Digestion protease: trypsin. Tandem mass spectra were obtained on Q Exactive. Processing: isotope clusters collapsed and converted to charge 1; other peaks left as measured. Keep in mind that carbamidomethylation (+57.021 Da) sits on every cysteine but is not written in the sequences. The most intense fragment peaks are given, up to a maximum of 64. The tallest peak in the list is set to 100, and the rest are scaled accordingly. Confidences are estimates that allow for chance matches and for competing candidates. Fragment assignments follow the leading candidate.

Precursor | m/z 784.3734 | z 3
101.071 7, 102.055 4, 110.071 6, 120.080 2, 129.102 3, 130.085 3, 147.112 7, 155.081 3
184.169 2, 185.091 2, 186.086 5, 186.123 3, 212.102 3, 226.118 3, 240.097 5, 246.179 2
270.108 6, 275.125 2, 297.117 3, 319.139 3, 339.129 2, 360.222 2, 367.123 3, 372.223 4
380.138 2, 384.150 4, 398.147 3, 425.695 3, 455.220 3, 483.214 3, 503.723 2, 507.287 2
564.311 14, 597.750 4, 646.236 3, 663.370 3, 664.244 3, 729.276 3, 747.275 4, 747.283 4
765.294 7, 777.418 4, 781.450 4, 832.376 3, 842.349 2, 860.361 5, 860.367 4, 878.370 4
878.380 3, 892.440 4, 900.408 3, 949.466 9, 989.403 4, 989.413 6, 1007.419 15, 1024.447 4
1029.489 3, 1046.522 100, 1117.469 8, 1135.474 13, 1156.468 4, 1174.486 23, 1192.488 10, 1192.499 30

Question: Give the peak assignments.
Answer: 147.112 y1; 246.179 y2; 360.222 y3; 507.287 y4; 564.311 y5; 663.370 y6; 777.418 y7; 892.440 y8; 949.466 y9; 1046.522 y10; 398.147 b3; 664.244 b5; 765.294 b6; 878.380 b7; 1007.419 b8; 1135.474 b9; 1192.499 b10; 129.102 y1-H2O; 130.085 y1-NH3; 1029.489 y10-NH3; 380.138 b3-H2O; 646.236 b5-H2O; 747.283 b6-H2O; 860.367 b7-H2O; 989.413 b8-H2O; 1117.469 b9-H2O; 1174.486 b10-H2O; 102.055 a1; 155.081 internal PG; 186.086 internal QG; 270.108 internal PGD; 275.125 internal HH; 319.139 internal GFN; 384.150 internal PGDN; 483.214 internal PGDNV; 101.071 imm Q; 110.071 imm H; 120.080 imm F

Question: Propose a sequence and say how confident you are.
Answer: EMHHETLEQGLPGDNVGFNVK
Conf.: 0.99
Alternatives: none

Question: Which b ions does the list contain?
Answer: b3, b5, b6, b7, b8, b9 and b10.

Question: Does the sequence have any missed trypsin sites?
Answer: Missed sites: 0.

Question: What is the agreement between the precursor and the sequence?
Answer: The error is -1.2 ppm relative to the theoretical m/z of 784.3743.